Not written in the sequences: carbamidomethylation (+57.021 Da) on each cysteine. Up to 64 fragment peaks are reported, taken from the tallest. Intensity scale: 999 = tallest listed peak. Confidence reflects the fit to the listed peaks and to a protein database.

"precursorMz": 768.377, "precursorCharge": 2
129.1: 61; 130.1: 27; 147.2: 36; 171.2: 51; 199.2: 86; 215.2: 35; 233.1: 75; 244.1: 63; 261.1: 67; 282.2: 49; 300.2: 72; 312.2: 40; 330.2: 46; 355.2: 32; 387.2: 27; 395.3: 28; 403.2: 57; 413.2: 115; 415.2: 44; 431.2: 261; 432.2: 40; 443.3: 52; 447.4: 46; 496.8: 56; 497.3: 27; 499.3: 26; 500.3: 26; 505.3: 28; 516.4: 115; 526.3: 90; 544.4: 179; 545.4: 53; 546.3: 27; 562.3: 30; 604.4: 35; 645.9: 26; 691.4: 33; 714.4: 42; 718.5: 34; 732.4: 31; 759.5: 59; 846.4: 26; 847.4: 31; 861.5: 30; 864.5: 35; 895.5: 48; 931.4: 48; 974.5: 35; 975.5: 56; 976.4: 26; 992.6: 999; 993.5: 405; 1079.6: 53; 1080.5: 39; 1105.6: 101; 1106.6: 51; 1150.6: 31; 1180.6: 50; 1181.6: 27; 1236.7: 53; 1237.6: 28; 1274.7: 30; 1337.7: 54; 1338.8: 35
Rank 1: TPTMIPGFEDSVNK
Assignment confidence: 0.99
Lower-ranked matches: n/a
Monoisotopic mass: 1534.7337 Da; Matched intensity: 74%; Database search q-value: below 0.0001; Order taken from the database: T1-P2, G7-F8, S11-V12
Annotation: 992.6 y9, 993.5 y9 isotope, 431.2 b4, 544.4 b5, 516.4 a5, 413.2 b4-H2O, 1105.6 y10, 526.3 b5-H2O, 199.2 b2, 300.2 b3, 261.1 y2, 244.1 y2-NH3, 129.1 y1-H2O, 759.5 precursor-H2O^2, 403.2 a4, 975.5 y9-NH3, 496.8 y9^2, 1337.7 y12, 1236.7 y11, 1106.6 y10 isotope, 171.2 a2, 282.2 b3-H2O, 895.5 y8, 447.4 y4, 432.2 b4 isotope, 147.2 y1, 1338.8 y12 isotope, 691.4 y6, 562.3 y5, 1237.6 y11 isotope, 976.4 y9-NH3 isotope

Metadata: In terms of species, the sample is from Nitrosopumilus maritimus SCM1. Recorded for this sample: strain: SCM1; material: whole cells; medium: trace metal clean medium with 1 mM ammonia. Digestion: trypsin. Mass spectrometer used: Orbitrap Fusion. Low-resolution MS/MS; allow 0.5 m/z on fragment masses.